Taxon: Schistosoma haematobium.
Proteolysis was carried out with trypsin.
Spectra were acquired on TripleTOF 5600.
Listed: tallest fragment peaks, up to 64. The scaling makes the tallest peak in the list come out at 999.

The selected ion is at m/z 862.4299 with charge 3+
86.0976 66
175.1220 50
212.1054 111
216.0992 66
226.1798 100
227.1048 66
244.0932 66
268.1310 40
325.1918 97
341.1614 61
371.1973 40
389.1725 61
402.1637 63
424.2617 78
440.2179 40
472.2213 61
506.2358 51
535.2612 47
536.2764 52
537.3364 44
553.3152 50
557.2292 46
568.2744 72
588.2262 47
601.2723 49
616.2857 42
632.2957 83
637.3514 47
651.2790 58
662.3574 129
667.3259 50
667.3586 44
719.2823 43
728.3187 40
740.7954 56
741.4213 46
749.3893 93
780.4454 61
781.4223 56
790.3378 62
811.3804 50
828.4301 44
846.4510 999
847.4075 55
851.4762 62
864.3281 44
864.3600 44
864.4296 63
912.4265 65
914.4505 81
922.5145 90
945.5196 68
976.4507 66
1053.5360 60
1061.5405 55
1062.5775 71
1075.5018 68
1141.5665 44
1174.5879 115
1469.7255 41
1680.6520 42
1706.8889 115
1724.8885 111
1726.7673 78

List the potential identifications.
NEPNLVLAAMDATANDVPSPYQVR
Chance of being right: 0.99

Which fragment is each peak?
175.12 = y1; 662.36 = y5; 749.39 = y6; 846.45 = y7; 945.52 = y8; 1174.59 = y10; 244.09 = b2; 568.27 = b5; 667.33 = b6; 780.45 = b7; 851.48 = b8; 922.51 = b9; 1053.54 = b10; 828.43 = y7-H2O; 216.10 = a2; 212.11 = internal PN; 227.10 = internal EP; 325.19 = internal PNL; 402.16 = internal TAND; 424.26 = internal PNLV; 537.34 = internal PNLVL; 86.10 = L/I immonium

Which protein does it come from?
Protein disulfide-isomerase (PDIA3_1, A0A6A5D1X8), residues 407 to 430 (shared; other genes: 1).